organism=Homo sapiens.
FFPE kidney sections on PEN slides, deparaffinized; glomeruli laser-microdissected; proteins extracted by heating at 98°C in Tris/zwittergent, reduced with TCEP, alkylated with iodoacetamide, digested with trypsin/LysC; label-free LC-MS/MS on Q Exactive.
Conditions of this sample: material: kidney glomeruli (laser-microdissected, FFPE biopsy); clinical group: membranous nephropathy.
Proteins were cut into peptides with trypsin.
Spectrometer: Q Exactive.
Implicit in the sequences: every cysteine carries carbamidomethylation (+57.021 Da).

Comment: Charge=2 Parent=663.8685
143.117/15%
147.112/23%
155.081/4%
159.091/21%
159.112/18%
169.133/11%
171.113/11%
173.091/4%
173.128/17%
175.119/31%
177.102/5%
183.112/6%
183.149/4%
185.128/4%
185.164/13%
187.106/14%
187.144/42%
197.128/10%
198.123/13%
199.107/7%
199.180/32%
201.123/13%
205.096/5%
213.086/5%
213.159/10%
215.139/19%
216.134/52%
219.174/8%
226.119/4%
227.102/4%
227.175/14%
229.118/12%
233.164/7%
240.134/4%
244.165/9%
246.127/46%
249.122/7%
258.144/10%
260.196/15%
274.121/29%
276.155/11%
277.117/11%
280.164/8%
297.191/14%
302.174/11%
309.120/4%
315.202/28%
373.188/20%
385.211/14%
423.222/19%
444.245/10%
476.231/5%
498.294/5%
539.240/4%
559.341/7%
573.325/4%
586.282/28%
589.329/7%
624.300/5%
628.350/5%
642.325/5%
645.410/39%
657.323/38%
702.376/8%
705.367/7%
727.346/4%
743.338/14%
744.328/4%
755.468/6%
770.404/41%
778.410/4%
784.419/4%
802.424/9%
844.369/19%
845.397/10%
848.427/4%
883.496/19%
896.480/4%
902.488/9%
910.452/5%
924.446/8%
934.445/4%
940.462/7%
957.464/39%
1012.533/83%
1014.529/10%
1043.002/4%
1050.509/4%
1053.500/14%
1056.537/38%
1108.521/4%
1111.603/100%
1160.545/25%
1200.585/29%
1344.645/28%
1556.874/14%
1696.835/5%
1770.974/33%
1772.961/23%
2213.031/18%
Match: SKVELIAYFEK
Probability correct: 0.99
Next best: n/a
Monoisotopic mass: 1325.7231 Da
Mass error: -0.5 ppm
Explained intensity: 32%
Bonds covered: 9 of 10
Organism: Homo sapiens
Order not fixed by the main ion series: S1-K2
Matched peaks: y_1+ 147.112 | b_2-H2O+ 198.123 | b_2-NH3+ 199.107 | b_2+ 216.134 | y_2-H2O+ 258.144 | y_2+ 276.155 | b_3-H2O+ 297.191 | b_3+ 315.202 | y_3+ 423.222 | b_4+ 444.245 | y_4+ 586.282 | y_5+ 657.323 | y_6+ 770.404 | y_7+ 883.496 | y_8+ 1012.533 | y_9+ 1111.603